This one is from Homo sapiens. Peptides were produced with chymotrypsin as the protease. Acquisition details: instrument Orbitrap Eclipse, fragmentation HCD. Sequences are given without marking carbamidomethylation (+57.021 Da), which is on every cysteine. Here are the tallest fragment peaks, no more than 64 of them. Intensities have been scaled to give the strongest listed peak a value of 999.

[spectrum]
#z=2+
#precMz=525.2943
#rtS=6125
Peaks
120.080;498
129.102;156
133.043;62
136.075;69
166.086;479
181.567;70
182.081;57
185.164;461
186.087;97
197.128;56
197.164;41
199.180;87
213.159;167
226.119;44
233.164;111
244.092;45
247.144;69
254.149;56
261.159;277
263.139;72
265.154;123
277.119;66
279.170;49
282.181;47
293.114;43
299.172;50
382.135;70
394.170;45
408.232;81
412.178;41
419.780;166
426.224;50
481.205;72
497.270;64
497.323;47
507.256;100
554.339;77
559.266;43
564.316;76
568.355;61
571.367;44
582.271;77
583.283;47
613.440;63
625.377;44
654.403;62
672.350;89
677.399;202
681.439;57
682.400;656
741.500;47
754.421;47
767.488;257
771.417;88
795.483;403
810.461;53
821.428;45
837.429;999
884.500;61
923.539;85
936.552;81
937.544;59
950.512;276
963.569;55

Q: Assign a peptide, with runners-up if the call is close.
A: VLCLRELF - near certain

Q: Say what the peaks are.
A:
ion	m/z
immonium F	120.080
immonium C(cam)	133.043
y1	166.086
a2	185.164
b2	213.159
y2-H2O	261.159
y2	279.170
int(CLRE)	559.266
y4	564.316
y5	677.399
b6	771.417
y6	837.429
b7	884.500
y7	950.512